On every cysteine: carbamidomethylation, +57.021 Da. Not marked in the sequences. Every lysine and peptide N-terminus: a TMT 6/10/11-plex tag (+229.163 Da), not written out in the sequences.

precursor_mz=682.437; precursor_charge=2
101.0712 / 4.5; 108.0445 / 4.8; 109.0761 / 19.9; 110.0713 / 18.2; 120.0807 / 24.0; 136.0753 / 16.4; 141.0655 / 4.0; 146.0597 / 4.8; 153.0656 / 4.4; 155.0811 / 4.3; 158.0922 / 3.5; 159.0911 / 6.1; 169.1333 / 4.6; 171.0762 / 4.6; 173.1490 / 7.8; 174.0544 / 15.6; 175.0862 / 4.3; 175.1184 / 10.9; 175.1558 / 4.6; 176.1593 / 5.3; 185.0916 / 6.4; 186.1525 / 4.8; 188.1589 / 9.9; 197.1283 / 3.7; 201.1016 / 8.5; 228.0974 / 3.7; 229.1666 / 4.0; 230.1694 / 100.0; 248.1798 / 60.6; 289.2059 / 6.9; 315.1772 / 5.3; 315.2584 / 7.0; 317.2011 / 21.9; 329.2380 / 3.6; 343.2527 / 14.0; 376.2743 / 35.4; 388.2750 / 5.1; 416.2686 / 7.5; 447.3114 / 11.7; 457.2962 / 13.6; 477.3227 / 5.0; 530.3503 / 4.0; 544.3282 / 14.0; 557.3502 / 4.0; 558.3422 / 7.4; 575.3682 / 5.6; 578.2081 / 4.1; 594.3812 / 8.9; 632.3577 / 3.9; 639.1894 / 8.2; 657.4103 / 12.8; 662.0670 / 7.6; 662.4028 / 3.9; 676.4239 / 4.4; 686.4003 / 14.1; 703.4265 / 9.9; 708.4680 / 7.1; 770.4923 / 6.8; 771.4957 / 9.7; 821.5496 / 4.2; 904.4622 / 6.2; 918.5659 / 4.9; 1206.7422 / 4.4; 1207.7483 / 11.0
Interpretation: SVQLLFAK
Posterior probability: 0.99
Also possible: none
Molecular formula: C59[13C]8H112N12[15N]2O15
Monoisotopic mass: 1362.8641 Da
Species: Mus musculus
Observed mass: 1362.859 Da
Residues the ladder does not order: none
Fragment ions: 101.07 = immonium Q, 120.08 = immonium F, 230.17 = whole tag, 289.21 = a1, 317.20 = b1, 376.27 = y1, 388.28 = a2, 416.27 = b2, 447.31 = y2, 544.33 = b3, 594.38 = y3, 657.41 = b4, 770.49 = b5

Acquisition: The sample was prepared from Mus musculus. Sample details: material: CD4+ T cell blasts; extract: streptavidin affinity purification; mixed: p110δ-AviTag vs control pull-down, unstimulated vs TCR-stimulated. The enzyme used for digestion was trypsin. Spectra from Q Exactive Plus, fragmentation method HCD.